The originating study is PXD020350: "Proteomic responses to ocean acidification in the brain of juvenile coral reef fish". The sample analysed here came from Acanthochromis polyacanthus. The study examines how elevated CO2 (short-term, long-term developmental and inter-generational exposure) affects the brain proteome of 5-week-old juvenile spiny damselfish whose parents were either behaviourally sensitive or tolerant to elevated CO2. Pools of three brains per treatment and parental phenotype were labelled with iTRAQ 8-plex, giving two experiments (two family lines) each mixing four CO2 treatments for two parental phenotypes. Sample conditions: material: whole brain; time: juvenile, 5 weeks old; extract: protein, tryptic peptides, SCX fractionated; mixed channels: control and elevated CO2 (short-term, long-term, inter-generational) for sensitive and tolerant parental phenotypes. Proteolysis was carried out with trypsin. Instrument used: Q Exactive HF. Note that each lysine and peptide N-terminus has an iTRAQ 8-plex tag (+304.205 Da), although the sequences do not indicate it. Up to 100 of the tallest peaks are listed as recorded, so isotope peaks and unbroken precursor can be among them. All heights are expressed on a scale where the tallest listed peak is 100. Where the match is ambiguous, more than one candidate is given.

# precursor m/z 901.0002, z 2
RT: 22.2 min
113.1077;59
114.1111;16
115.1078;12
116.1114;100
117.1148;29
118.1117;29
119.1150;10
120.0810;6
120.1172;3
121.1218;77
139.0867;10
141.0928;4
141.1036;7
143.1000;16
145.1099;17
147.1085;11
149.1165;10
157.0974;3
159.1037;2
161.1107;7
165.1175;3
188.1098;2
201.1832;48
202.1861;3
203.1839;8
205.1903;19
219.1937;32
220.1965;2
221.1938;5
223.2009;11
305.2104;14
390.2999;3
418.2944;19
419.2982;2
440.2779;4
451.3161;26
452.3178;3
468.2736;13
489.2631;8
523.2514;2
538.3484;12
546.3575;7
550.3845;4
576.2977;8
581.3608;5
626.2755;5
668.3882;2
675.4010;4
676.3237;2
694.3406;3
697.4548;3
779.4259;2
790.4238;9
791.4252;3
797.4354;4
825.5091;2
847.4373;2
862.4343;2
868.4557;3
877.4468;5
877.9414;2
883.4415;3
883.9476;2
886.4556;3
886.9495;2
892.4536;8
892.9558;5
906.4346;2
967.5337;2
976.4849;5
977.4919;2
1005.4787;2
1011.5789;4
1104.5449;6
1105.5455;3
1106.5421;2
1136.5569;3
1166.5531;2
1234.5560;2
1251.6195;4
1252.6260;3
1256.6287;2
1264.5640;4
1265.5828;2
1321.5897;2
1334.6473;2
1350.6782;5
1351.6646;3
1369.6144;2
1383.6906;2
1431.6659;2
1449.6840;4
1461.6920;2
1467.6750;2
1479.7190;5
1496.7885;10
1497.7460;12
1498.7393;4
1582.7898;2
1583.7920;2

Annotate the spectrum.
116.1114: reporter
121.1218: reporter
113.1077: reporter
117.1148: reporter
118.1117: reporter
451.3161: y1
418.2944: b1
114.1111: reporter
305.2104: tag ion
115.1078: reporter
119.1150: reporter
790.4238: b4
546.3575: b2
1104.5449: b7
976.4849: b6
1350.6782: b9
550.3845: y2
1251.6195: b8
1011.5789: y6
675.4010: b3
452.3178: y1 13C
390.2999: a1
791.4252: b4 13C
120.1172: reporter
697.4548: y3
1105.5455: b7 13C
1252.6260: b8 13C
1383.6906: y9
977.4919: b6 13C
419.2982: b1 13C
847.4373: b5
825.5091: y4
1106.5421: b7 13C2

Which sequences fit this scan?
{"LQEDGEQFVK": 0.99}